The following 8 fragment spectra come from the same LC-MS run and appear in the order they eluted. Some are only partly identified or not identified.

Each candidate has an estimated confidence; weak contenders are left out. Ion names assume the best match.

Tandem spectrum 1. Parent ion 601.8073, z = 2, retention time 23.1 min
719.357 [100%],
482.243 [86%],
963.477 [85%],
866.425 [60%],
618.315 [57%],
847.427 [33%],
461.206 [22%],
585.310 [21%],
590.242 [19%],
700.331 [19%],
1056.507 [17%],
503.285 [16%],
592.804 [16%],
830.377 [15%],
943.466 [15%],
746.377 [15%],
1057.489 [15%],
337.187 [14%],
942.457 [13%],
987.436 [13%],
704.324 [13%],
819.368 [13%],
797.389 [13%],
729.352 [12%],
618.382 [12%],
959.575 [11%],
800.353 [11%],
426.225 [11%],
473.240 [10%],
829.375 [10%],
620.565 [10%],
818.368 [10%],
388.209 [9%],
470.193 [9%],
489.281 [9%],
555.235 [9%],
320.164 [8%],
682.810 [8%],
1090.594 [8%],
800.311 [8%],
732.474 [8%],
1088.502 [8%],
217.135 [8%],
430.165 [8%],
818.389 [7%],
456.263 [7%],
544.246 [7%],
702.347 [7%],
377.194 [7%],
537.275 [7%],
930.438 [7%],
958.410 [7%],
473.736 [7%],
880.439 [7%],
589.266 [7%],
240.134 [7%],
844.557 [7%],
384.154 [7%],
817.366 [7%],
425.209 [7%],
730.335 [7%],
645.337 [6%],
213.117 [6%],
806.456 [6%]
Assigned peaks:
- y4, 503.285
- y5, 618.315
- y6, 719.357
- y7, 866.425
- y8, 963.477
- y8²⁺, 482.243
- b2, 240.134
- b3, 337.187
- b5, 585.310
- b6, 700.331
- b7, 829.375
- b8, 942.457
- b9, 1056.507
- y8-H2O²⁺, 473.240
- b3-NH3, 320.164
- precursor-H2O²⁺, 592.804
- int. PFTD, 461.206
- int. PFTDE, 590.242
- b8 M+1, 943.466
Top candidate: [Glu->pyro-Glu]-EKPFTDELNK - medium

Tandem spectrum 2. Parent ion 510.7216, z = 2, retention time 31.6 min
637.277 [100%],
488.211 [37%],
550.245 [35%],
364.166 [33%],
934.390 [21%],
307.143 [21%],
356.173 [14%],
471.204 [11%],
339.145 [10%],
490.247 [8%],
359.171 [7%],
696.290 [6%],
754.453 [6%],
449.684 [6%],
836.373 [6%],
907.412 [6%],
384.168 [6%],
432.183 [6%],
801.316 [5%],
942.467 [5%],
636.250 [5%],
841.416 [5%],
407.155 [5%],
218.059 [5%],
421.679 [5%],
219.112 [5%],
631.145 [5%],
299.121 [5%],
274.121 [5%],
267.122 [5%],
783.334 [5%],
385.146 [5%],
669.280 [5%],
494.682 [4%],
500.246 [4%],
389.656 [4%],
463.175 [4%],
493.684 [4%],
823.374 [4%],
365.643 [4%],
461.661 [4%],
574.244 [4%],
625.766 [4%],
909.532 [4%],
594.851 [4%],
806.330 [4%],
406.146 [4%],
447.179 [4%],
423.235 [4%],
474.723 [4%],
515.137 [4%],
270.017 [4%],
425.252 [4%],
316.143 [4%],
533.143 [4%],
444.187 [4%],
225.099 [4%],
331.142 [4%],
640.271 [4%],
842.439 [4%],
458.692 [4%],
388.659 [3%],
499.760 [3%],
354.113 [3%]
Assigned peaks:
- y2, 307.143
- y3, 364.166
- y4, 550.245
- y5, 637.277
- b3, 384.168
- b4, 471.204
- y6-NH3, 806.330
- b6-H2O, 696.290
- a3, 356.173
- int. GC[Carbamidomethyl], 218.059
- int. WS, 274.121
- int. SWG, 331.142
Top candidate: NT[Dehydrated]WSWGC[Carbamidomethyl]K - fairly high
Modified residues: dehydration on T2 and carbamidomethylation on C7; Calculated monoisotopic mass: 1019.4283 Da; Backbone bonds with an ion: 4 of 7

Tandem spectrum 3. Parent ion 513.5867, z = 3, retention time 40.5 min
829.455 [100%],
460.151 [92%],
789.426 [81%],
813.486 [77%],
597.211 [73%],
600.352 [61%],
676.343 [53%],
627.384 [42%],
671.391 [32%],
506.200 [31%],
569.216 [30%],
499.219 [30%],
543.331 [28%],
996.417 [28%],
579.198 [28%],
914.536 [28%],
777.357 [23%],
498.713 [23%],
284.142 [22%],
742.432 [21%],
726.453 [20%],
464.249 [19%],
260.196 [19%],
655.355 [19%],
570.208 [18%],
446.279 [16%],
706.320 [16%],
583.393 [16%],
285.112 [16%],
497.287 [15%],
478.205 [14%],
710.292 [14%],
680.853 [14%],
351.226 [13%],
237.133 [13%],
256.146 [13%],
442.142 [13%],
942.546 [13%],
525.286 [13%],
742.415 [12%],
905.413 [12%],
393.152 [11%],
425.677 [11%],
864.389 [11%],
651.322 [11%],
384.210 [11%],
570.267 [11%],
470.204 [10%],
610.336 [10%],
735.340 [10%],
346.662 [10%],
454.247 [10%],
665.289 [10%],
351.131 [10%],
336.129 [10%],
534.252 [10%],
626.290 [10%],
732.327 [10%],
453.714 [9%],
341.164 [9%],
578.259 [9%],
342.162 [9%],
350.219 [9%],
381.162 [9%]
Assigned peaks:
- y2, 260.196
- y3, 446.279
- y4, 543.331
- y5, 600.352
- y6, 671.391
- y7, 742.432
- y8, 829.455
- y9, 942.546
- b4, 460.151
- b5, 597.211
- b6, 710.292
- b9²⁺, 470.204
- b10, 996.417
- b10²⁺, 498.713
- y13-H2O²⁺, 680.853
- b4-H2O, 442.142
- b5-H2O, 579.198
- b8-H2O²⁺, 425.677
- a5, 569.216
- int. PW-CO, 256.146
- int. PW, 284.142
- int. T[Dehydrated]DH, 336.129
- int. GPW, 341.164
- int. GPWL, 454.247
Top candidate: C[Carbamidomethyl]TT[Dehydrated]DHISAAGPWLK - very low; C[Carbamidomethyl]T[Dehydrated]TDHISAAGPWLK - very low; C[Carbamidomethyl]TTD[Dehydrated]HISAAGPWLK - very low
Localization is not certain.

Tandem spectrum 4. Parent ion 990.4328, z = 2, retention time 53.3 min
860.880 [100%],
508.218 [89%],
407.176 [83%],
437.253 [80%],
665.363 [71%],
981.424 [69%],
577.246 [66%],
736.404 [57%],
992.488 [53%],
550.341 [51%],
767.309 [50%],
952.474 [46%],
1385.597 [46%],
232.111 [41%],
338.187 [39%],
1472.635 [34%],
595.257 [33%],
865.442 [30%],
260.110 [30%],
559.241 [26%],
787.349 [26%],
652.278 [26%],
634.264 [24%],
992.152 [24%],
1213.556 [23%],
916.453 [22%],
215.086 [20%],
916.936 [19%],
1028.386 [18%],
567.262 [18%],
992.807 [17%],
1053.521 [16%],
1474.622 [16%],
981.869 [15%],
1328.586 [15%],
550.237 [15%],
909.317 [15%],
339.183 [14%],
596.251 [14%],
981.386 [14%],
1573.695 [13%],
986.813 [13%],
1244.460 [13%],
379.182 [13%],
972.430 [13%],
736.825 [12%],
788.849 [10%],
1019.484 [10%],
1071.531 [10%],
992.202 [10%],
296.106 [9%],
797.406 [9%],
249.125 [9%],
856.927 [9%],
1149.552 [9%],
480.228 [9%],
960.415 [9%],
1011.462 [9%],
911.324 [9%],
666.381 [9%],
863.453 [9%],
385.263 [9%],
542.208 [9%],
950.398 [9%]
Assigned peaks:
- y2, 338.187
- y3, 437.253
- y4, 550.341
- y5, 665.363
- y6, 736.404
- y7, 865.442
- y8, 952.474
- y9, 1053.521
- y10, 1213.556
- y11, 1328.586
- y12, 1385.597
Top candidate: C[Carbamidomethyl]AYTPGDC[Carbamidomethyl]TSEADIVYR at M+2 - high
Modified residues: carbamidomethylation on C1 and carbamidomethylation on C8; Calculated monoisotopic mass: 1976.8244 Da; Backbone bonds with an ion: 11 of 16

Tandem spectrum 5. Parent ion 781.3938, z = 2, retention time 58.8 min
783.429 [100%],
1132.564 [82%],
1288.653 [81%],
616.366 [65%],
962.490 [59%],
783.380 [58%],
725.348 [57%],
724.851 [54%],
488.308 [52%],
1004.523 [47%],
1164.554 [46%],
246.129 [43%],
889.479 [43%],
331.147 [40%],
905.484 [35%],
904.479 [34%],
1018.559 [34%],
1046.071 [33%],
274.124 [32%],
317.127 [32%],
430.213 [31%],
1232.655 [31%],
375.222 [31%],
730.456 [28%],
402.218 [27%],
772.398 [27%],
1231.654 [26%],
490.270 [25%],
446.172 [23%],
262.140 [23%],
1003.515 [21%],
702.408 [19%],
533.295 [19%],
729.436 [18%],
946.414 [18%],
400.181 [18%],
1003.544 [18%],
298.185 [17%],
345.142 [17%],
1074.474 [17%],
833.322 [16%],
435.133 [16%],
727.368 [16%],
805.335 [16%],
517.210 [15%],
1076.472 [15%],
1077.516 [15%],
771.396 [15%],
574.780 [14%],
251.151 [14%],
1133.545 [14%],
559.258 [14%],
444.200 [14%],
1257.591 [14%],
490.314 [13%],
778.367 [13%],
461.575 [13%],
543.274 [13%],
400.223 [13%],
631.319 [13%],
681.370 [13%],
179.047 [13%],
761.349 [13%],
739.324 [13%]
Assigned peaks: none made
Top candidate: not identified

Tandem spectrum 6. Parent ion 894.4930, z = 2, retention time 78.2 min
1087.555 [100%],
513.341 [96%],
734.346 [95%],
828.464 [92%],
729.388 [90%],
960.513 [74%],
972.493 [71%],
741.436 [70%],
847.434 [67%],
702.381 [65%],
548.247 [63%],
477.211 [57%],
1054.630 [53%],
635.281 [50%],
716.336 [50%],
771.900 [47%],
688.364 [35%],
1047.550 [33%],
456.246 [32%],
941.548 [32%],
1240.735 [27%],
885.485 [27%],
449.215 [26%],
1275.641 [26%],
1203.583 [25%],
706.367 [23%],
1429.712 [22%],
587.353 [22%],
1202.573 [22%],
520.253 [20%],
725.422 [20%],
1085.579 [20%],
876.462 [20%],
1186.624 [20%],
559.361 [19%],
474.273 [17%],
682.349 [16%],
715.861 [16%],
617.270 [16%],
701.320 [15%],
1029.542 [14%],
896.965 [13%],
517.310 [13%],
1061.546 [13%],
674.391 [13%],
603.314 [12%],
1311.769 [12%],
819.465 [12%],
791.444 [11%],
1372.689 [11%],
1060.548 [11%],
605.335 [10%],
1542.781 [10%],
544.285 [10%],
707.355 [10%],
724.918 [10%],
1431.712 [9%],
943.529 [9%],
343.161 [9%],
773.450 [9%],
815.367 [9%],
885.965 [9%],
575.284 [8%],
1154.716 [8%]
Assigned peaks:
- y5, 513.341
- y7, 741.436
- y8, 828.464
- y9, 941.548
- y10, 1054.630
- y12, 1240.735
- y13, 1311.769
- y14²⁺, 724.918
- b4, 477.211
- b5, 548.247
- b6, 635.281
- b7, 734.346
- b8, 847.434
- b9, 960.513
- b10, 1047.550
- b12, 1275.641
- b13, 1372.689
- b14, 1429.712
- b15, 1542.781
- b15²⁺, 771.900
- b6-H2O, 617.270
- b7-H2O, 716.336
- b10-H2O, 1029.542
- a4, 449.215
- a5, 520.253
- precursor-H2O²⁺, 885.485
- precursor-NH3²⁺, 885.965
Top candidate: [Glu->pyro-Glu]-EIDHASVLISPMPGIVK - medium

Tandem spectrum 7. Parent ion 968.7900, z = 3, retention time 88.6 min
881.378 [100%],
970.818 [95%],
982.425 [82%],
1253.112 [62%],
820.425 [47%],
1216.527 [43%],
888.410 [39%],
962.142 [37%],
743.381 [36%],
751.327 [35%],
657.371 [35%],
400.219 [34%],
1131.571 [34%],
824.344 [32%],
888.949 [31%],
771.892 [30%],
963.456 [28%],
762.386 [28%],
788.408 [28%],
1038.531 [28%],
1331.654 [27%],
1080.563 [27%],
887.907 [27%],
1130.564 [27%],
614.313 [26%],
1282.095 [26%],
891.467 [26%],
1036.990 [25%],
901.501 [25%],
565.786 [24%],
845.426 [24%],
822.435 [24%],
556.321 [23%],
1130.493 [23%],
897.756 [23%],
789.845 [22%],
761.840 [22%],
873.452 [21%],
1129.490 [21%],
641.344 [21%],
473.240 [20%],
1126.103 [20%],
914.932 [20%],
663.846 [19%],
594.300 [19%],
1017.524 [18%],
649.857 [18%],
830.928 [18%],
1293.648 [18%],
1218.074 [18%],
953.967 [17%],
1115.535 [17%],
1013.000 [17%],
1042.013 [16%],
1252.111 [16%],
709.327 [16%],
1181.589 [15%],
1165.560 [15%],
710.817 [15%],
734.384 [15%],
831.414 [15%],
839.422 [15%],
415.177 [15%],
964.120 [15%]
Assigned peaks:
- y5, 594.300
- y6, 709.327
- y8, 881.378
- y9, 982.425
- y10, 1129.490
- y11, 1216.527
- y13²⁺, 710.817
- y15²⁺, 789.845
- y17²⁺, 887.907
- b3, 415.177
- b5, 641.344
- b6, 788.408
- b7, 901.501
- b9, 1130.564
- b9²⁺, 565.786
- b10²⁺, 614.313
- b11²⁺, 663.846
- b14-H2O²⁺, 762.386
- y17²⁺ M+1, 888.410
- y10 M+1, 1130.493
- b9 M+1, 1131.571
Top candidate: NYHLIFIDNPVGTGFSFTGN[Deamidated]DQGYAR - high
Modified residues: deamidation on N20; Calculated monoisotopic mass: 2903.3515 Da; Backbone bonds with an ion: 14 of 25

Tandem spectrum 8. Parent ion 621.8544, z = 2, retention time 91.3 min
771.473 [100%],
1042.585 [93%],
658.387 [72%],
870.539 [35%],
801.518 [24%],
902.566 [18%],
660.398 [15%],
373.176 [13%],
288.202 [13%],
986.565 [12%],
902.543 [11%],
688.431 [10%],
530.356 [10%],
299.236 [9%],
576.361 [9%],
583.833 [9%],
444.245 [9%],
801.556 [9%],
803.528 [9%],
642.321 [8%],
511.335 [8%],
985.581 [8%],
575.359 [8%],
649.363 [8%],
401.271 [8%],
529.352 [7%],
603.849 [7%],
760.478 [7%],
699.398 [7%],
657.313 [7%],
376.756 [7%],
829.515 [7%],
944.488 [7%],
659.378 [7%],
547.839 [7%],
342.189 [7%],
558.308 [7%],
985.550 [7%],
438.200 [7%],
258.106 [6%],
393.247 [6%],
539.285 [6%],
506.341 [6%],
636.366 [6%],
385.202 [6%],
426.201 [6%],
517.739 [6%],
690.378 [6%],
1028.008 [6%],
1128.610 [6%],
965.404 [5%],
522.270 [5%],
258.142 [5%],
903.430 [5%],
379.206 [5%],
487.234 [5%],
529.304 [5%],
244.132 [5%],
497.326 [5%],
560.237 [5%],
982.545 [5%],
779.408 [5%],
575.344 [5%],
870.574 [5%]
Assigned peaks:
- y2, 288.202
- y4, 529.352
- y5, 658.387
- y6, 771.473
- y7, 870.539
- y8, 985.581
- y9, 1042.585
- b3, 258.142
- b4, 373.176
- y4-H2O, 511.335
- int. EQ, 258.106
Top candidate: SLGDVLEQLIR - high
Modified residues: none; Calculated monoisotopic mass: 1241.6980 Da; Backbone bonds with an ion: 7 of 10

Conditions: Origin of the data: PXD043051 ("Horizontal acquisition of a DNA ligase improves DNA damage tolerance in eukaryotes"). Material from Adineta vaga was analysed. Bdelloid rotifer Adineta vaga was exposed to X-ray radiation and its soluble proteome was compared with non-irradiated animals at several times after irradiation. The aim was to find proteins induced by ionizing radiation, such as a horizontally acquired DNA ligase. The sample: material: whole animal soluble protein extract. The digestion used trypsin. Which instrument? timsTOF Pro.